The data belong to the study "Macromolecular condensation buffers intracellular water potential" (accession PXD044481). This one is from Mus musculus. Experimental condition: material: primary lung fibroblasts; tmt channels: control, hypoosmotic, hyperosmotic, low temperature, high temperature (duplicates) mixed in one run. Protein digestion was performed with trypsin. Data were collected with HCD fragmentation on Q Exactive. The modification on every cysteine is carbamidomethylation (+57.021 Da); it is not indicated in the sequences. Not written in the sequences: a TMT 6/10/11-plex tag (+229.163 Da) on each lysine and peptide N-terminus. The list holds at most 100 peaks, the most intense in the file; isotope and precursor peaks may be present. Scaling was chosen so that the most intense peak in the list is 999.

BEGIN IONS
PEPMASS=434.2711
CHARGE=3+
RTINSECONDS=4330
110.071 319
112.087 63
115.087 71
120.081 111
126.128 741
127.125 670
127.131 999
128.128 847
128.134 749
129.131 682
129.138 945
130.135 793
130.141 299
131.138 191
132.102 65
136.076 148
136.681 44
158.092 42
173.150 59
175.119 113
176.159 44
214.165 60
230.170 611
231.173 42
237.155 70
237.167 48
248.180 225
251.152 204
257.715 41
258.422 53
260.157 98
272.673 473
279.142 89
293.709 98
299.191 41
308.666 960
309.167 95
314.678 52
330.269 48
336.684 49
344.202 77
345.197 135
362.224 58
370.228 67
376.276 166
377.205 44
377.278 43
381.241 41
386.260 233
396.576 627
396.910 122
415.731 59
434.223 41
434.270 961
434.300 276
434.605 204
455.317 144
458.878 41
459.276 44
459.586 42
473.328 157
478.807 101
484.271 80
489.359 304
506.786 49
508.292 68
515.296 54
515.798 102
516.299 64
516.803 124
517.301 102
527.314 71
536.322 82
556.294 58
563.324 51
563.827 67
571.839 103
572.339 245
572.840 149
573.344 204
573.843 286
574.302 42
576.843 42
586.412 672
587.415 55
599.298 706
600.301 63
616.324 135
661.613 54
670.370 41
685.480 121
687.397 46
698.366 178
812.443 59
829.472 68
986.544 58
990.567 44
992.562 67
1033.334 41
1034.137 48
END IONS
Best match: DRDVPKL
Confidence: 99%
Formula: C52[13C]8H103N13[15N]2O16
Theoretical neutral mass: 1299.7916 Da
Precursor mass error: -0.1 ppm
Share of listed intensity explained: 65%
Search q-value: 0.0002
Protein: Protein HTATIP2 (Htatip2, Q9Z2G9)
Location: 236-242
Protein's organism: Mus musculus
Neutral mass: 1299.791 Da
Labelled peaks: 112.09 (immonium R-NH3), 126.13 (tag reporter), 127.13 (tag reporter), 127.13 (tag reporter), 128.13 (tag reporter), 128.13 (tag reporter), 129.13 (tag reporter), 129.14 (tag reporter), 130.14 (tag reporter), 130.14 (tag reporter), 131.14 (tag reporter), 132.10 (y(1)), 230.17 (tag ion), 231.17 (tag ion isotope), 251.15 (b(2)++), 293.71 (y(3)++), 308.67 (b(3)++), 309.17 (b(3)++ isotope), 345.20 (b(1)), 434.27 (parent+++), 434.61 (parent+++ isotope), 478.81 (y(6)++), 484.27 (b(2)-NH3), 489.36 (y(2)), 576.84 (b(6)-NH3++), 586.41 (y(3)), 587.42 (y(3) isotope), 599.30 (b(3)-NH3), 600.30 (b(3)-NH3 isotope), 616.32 (b(3)), 685.48 (y(4)), 698.37 (b(4)-NH3), 812.44 (b(5))